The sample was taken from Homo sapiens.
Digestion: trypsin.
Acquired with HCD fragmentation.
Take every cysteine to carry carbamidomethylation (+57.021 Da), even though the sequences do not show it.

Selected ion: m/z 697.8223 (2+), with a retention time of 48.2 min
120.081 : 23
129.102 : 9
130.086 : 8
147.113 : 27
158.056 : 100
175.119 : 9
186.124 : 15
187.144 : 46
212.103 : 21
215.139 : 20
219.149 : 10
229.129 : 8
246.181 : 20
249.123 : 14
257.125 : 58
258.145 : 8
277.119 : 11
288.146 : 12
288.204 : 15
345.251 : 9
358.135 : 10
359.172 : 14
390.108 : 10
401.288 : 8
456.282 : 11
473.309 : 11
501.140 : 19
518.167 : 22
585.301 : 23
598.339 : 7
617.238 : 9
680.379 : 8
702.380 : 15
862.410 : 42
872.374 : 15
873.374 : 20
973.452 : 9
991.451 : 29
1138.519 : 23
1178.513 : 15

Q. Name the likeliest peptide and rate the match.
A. [+43.0058]-NVFECNDQVVK
Probability correct: 0.99

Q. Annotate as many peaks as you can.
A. [(120.081, "immonium F"), (129.102, "y(1)-18"), (130.086, "y(1)-17"), (147.113, "y(1)"), (158.056, "b(1)"), (229.129, "a(2)"), (246.181, "y(2)"), (249.123, "FE-28 internal"), (257.125, "b(2)"), (277.119, "FE internal"), (345.251, "y(3)"), (358.135, "NDQ internal"), (390.108, "CND internal"), (456.282, "y(4)-17"), (473.309, "y(4)"), (518.167, "CNDQ internal"), (702.380, "y(6)"), (862.410, "y(7)"), (991.451, "y(8)"), (1138.519, "y(9)")]

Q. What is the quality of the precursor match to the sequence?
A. The error is +0.3 ppm, given a calculated m/z of 697.8221.

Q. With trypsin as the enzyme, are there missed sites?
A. No.

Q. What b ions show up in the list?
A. b1 and b2.